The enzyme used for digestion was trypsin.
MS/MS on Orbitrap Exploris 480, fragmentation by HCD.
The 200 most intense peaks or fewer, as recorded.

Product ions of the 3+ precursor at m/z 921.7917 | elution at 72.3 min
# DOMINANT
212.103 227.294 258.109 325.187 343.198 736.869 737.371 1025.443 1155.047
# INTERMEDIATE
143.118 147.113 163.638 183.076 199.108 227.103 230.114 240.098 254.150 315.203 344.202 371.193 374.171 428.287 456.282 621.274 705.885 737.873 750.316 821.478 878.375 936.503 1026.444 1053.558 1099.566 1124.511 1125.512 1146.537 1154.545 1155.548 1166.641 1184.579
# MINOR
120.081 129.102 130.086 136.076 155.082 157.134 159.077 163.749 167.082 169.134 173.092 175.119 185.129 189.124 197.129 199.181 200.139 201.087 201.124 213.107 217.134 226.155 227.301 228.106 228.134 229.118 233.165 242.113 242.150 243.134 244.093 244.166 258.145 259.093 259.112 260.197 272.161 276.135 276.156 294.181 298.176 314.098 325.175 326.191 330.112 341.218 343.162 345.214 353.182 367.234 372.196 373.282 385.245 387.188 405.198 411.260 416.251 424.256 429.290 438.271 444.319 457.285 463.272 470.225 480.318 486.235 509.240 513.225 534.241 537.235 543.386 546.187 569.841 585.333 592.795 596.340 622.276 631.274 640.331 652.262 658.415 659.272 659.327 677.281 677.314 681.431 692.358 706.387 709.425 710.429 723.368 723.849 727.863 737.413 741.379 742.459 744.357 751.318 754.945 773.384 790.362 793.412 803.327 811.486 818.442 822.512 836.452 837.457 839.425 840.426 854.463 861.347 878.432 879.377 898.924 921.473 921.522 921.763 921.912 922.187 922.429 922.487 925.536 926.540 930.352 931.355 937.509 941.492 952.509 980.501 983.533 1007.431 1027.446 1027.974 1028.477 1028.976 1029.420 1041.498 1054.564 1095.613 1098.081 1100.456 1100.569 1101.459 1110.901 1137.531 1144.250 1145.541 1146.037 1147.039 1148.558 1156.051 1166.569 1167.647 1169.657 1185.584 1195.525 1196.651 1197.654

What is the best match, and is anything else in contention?
#1 ASAILPGVLGSETLSNEVFQESEEEK, 99%

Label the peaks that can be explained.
{"343.198": "b(4)", "325.187": "b(4)-H2O", "212.103": "b(3)-H2O", "1155.047": "y(21)²⁺ isotope", "1025.443": "y(8)", "1155.548": "y(21)²⁺ 2nd isotope", "1154.545": "y(21)²⁺", "456.282": "b(5)", "1124.511": "y(9)", "315.203": "a(4)", "1026.444": "y(8) isotope", "878.375": "y(7)", "750.316": "y(6)", "230.114": "b(3)", "621.274": "y(5)", "428.287": "a(5)", "1125.512": "y(9) isotope", "344.202": "b(4) isotope", "147.113": "y(1)", "1146.537": "y(21)-H2O²⁺ 2nd isotope", "254.150": "int. PGV", "709.425": "b(8)", "367.234": "int. LPGV", "120.081": "imm F", "1156.051": "y(21)²⁺ 3rd isotope", "272.161": "int. SAI", "276.156": "y(2)", "822.512": "b(9)", "385.245": "int. SAIL", "1146.037": "y(21)-H2O²⁺ isotope", "1027.974": "y(18)²⁺", "130.086": "y(1)-NH3", "534.241": "y(4)", "326.191": "b(4)-H2O isotope", "457.285": "b(5) isotope", "879.377": "y(7) isotope", "213.107": "b(3)-H2O isotope", "1145.541": "y(21)-H2O²⁺", "405.198": "y(3)", "387.188": "y(3)-H2O", "129.102": "y(1)-H2O", "438.271": "b(5)-H2O", "258.145": "y(2)-H2O", "1147.039": "y(21)-H2O²⁺ 3rd isotope", "429.290": "a(5) isotope", "751.318": "y(6) isotope", "1027.446": "y(8) 2nd isotope", "1028.477": "y(18)²⁺ isotope", "622.276": "y(5) isotope", "710.429": "b(8) isotope", "1028.976": "y(18)²⁺ 2nd isotope", "861.347": "y(7)-NH3", "343.162": "int. NEV", "1196.651": "b(13)", "159.077": "b(2)", "681.431": "a(8)", "1007.431": "y(8)-H2O", "424.256": "int. PGVLG", "1197.654": "b(13) isotope", "1095.613": "b(12)", "513.225": "y(8)²⁺"}
Apparently also in the isolation window: EAGIPEFYDYDVALIK (2+), giving b(2) 201.087, b(3) 258.109, y(2) 260.197, b(4) 371.193, y(3) 373.282, y(4) 444.319, y(5) 543.386, y(6) 658.415, b(7) 744.357, y(7) 821.478, y(8) 936.503, y(9) 1099.566